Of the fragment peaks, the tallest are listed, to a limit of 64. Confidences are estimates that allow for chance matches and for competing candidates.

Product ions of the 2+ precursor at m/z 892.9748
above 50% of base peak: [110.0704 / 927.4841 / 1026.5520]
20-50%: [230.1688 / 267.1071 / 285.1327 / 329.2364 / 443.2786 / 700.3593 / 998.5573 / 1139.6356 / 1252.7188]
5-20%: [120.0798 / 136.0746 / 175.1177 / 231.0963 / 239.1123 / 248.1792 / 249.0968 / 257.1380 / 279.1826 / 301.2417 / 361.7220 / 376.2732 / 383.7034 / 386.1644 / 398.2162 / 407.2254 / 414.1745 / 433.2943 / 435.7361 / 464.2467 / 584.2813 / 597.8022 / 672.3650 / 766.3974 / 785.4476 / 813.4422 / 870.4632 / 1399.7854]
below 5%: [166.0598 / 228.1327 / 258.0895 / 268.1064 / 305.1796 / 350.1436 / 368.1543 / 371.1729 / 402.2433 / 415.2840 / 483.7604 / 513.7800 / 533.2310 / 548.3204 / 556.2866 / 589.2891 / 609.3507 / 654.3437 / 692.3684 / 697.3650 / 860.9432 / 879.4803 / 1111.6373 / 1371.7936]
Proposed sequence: (tmt)-VNPC(cam)IGGVILFHET
Conf.: 99%
Precursor error: -8.0 ppm
Share of listed intensity explained: 80%
Cleavages seen: 10 of 13
Order not shown by the fragments: P3-C4, H12-T14
Interpreted peaks: H immonium at 110.07 | F immonium at 120.08 | internal IGG at 228.13 | intact tag at 230.17 | y2-H2O at 231.10 | internal HE-CO at 239.11 | internal HE-H2O at 249.10 | internal FH-CO at 257.14 | internal PC(cam) at 258.09 | internal HE at 267.11 | internal FH at 285.13 | a1 at 301.24 | b1 at 329.24 | y3-H2O at 368.15 | internal PC(cam)I at 371.17 | y3 at 386.16 | internal LFH at 398.22 | internal FHE at 414.17 | a2 at 415.28 | b2 at 443.28 | y4 at 533.23 | internal PC(cam)IGGV at 584.28 | a4 at 672.37 | b4 at 700.36 | a5 at 785.45 | b5 at 813.44 | b6 at 870.46 | b7 at 927.48 | a8 at 998.56 | b8 at 1026.55 | a9 at 1111.64 | b9 at 1139.64 | b10 at 1252.72 | a11 at 1371.79 | b11 at 1399.79

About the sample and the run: Protease: trypsin. For these spectra the fragmentation method was HCD.